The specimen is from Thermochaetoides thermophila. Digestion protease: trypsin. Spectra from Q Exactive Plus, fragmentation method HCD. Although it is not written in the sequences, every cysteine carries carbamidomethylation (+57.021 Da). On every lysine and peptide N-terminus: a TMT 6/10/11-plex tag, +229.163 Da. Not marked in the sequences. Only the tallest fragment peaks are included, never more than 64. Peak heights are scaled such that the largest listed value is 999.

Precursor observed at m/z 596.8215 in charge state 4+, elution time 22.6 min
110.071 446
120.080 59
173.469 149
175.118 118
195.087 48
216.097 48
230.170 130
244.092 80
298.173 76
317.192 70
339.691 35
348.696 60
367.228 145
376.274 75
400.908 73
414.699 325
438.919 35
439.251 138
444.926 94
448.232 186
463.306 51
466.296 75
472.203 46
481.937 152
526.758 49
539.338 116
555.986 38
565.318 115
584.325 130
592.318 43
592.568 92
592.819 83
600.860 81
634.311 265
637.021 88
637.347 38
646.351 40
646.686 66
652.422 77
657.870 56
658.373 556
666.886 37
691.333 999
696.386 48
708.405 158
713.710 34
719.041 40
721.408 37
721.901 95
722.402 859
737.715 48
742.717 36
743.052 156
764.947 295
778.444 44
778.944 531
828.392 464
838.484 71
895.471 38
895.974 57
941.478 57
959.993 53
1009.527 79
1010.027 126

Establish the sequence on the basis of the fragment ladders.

Precursor: m/z 596.8215; charge: 4+; neutral mass: 2383.257 Da.

y series from the C-terminal end, starting value H2O + H+ (19.018):
y1 175.118: +156.100 = R
y3 317.192: +142.074 = a mass that would fit A + A
y4 448.232: +131.040 = M
y5 634.311: +186.079 = W
y6 691.333: +57.022 = G
y7 828.392: +137.059 = H
y8 941.478: +113.086 = L/I
Step from the last y ion to MH+: 1442.79 = residues not identified by this step

Reading the b ions from the N-terminus, with a proton (1.007) as the start:
b1 367.228: +366.221 = H with the terminal +229.16
b2 466.296: +99.068 = V
b4 696.386: +230.090 = perhaps E + T, or M + V (order unknown)

b 696.386 plus y 941.478 differs from the neutral mass plus two protons by 747.41 = residues not identified by this step

That gives HV[230.090 Da][747.41 Da]LHGWM[142.074 Da]R; these steps do not settle the rest. L stands for leucine or isoleucine, which have the same mass.

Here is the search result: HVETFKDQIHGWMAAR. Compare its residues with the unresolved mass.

230.090: ET, 230.090 by calculation
747.41: FK(+229.16)DQ, 747.412 by calculation
142.074: AA, 142.074 by calculation
The peptide's calculated mass is 2383.262 Da.

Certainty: 99%
Assignments: 110.071 = immonium H, 120.080 = immonium F, 175.118 = y1, 195.087 = int. HG, 216.097 = int. DQ-CO, 230.170 = tag ion, 244.092 = int. DQ, 298.173 = b3 2+, 317.192 = y3, 339.691 = b4-H2O 2+, 348.696 = b4 2+, 367.228 = b1, 400.908 = b6 3+, 414.699 = y7 2+, 439.251 = b7 3+, 448.232 = y4, 466.296 = b2, 481.937 = b8 3+, 526.758 = y9-NH3 2+, 565.318 = b10 3+, 584.325 = b11 3+, 592.318 = precursor-H2O 4+, 592.568 = precursor-NH3 4+, 592.819 = precursor-NH3 4+ isotope, 600.860 = b6 2+, 634.311 = y5, 646.351 = b12 3+, 646.686 = b12 3+ isotope, 658.373 = b7 2+, 691.333 = y6, 696.386 = b4, 713.710 = b14 3+, 721.408 = int. TFKD, 722.402 = b8 2+, 778.944 = b9 2+, 828.392 = y7, 895.471 = y13 2+, 895.974 = y13 2+ isotope, 941.478 = y8, 959.993 = y14 2+, 1009.527 = y15 2+, 1010.027 = y15 2+ isotope